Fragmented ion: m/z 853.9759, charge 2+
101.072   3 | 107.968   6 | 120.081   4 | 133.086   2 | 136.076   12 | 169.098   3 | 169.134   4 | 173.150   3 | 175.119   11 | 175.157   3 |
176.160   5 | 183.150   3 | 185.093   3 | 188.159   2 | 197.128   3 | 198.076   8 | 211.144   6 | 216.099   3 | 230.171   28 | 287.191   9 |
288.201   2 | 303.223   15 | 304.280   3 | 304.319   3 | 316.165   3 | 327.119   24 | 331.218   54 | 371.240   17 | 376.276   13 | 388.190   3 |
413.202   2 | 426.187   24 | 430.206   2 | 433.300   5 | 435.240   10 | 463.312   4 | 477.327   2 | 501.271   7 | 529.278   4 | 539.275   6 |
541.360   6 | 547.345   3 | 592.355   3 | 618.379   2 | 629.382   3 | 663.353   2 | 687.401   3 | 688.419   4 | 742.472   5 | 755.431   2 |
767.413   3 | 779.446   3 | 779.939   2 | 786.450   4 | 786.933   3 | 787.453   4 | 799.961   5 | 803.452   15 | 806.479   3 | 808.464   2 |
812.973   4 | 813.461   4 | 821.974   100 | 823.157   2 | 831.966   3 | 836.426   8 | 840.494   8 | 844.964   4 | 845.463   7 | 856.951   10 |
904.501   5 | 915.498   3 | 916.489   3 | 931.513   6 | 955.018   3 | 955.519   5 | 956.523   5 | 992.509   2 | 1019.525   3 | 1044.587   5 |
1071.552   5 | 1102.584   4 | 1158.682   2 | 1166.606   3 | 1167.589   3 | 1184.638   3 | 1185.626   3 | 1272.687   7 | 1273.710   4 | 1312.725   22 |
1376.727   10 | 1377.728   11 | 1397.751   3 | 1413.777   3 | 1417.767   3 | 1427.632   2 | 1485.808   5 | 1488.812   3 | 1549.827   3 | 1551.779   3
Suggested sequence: [TMT6plex]-TPLFDQIIDM[Oxidation]LR
Posterior probability: 99%
Competing matches: none
Modifications: a TMT 6/10/11-plex tag on the N-terminus and oxidation on M10
Calculated mass: 1705.9276 Da
Bonds covered: 9 of 11
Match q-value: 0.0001
From protein: Delta-1-pyrroline-5-carboxylate synthase (Aldh18a1, A0A8I6AAN3)
Location: 627-638
Protein's organism: Rattus norvegicus
Stretches of unproven order: P2-L3, I8-D9
Ion assignments: 175.119 = y1; 288.201 = y2; 435.240 = y3; 663.353 = y5; 904.501 = y7; 1019.525 = y8; 1166.606 = y9; 1376.727 = y11; 331.218 = b1; 541.360 = b3; 688.419 = b4; 803.452 = b5; 931.513 = b6; 1044.587 = b7; 1272.687 = b9; 371.240 = y3-CH4SO; 840.494 = y7-CH4SO; 955.519 = y8-CH4SO; 1102.584 = y9-CH4SO; 1312.725 = y11-CH4SO; 303.223 = a1; 821.974 = p-CH4SO^2; 844.964 = p-H2O^2; 845.463 = p-NH3^2; 101.072 = Imm-Q; 120.081 = Imm-F; 230.171 = whole tag; 956.523 = y8-CH4SO 13C; 1377.728 = y11 13C

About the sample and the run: The origin of the sample is Rattus norvegicus. The sample: material: adenohypophysis; multiplexed conditions: negative control and GnRH (gonadorelin) treated. The peptides result from digestion with trypsin. MS2 spectra: HCD, acquired on Q Exactive HF.